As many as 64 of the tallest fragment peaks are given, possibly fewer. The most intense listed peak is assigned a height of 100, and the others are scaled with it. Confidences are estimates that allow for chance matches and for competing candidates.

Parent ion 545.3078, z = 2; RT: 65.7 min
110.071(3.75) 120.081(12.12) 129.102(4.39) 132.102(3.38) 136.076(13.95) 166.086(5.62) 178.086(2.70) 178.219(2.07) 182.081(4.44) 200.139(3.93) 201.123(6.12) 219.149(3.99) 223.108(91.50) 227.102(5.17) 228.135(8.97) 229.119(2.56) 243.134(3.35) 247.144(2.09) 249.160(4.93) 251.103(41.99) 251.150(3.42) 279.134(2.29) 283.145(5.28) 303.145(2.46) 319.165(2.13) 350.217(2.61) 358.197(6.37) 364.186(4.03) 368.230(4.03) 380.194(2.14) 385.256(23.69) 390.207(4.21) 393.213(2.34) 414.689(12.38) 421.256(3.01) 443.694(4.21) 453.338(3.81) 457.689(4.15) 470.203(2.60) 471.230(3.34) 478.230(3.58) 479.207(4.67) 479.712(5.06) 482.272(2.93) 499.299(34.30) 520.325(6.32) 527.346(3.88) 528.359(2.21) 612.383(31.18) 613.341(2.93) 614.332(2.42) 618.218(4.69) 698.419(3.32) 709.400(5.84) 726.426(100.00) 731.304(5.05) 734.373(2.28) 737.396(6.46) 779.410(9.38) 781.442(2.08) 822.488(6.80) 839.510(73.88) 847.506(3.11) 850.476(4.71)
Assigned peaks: {"y_1 +L": 132.102, "y_3 +PR": 385.256, "y_4 +N": 499.299, "y_5 +L": 612.383, "y_6 +N": 726.426, "y_7 +I": 839.510, "b_2 +SY": 251.103, "b_3 +I": 364.186, "b_4 +N": 478.230, "y_3-NH3": 368.230, "y_4-NH3": 482.272, "y_6-NH3": 709.400, "y_7-NH3": 822.488, "a_2": 223.108, "int IN-CO": 200.139, "int IN": 228.135, "imm Y": 136.076}
Best match: SYINLNPRL
Confidence: secure, 99%
Matched intensity: 70%
Organism: Homo sapiens

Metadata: Taxonomy: Homo sapiens. Sample details: extract: HLA-I bound peptides (immunoprecipitation). Enzyme field: none; sample not digested. Which instrument and fragmentation? Orbitrap Fusion Lumos and HCD.